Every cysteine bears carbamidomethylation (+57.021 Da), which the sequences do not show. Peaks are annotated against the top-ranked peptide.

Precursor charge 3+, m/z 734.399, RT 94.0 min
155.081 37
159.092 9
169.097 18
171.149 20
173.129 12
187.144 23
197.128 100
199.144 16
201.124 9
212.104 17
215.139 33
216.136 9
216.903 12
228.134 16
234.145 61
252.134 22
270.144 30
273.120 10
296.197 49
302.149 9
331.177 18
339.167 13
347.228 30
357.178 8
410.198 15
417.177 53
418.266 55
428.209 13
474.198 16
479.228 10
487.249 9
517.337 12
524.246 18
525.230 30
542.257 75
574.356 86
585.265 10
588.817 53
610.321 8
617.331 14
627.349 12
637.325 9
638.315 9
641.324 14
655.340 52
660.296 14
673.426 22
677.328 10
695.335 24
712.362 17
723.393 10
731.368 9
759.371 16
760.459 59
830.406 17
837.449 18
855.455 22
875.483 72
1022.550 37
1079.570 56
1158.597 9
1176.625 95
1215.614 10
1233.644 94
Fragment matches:
234.145: y2 +SK
347.228: y3 +L
418.266: y4 +A
517.337: y5 +V
574.356: y6 +G
673.426: y7 +V
760.459: y8 +S
875.483: y9 +D
1022.550: y10 +F
1079.570: y11 +G
1176.625: y12 +P
588.817: y12^2+
1233.644: y13 +G
617.331: y13^2+
215.139: b2 +IT
855.455: b9
216.136: y2-18
201.124: y4-17^2+
197.128: b2-18
296.197: b3-18
837.449: b9-18
187.144: a2
155.081: internal GP
169.097: internal PA
212.104: internal GPG
228.134: internal NI
252.134: internal PAT-18
270.144: internal PAT
273.120: internal SAN
302.149: internal PGF
357.178: internal PATS
417.177: internal PGFD
542.257: internal PATSAN
Ranked matches:
* ITVPATSANIGPGFDSVGVALSK	99%
Matched intensity: 74%; Bonds covered: 14 of 22; Source protein: Homoserine kinase (thrB, Q8DUG4); Protein's organism: Streptococcus mutans; Residues the ladder does not order: I1-T2, V3-N9, S22-K23

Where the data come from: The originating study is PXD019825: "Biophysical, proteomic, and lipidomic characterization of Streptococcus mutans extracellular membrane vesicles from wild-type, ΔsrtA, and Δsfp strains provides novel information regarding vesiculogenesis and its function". Taxon: Streptococcus mutans serotype C. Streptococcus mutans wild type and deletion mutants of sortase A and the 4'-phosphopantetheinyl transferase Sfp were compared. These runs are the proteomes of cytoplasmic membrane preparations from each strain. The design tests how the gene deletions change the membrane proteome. Sample details: material: cytoplasmic membrane; medium: Terleckyj defined medium; genotype: srtA deletion. Protease used: trypsin. Spectrometer: Q Exactive HF.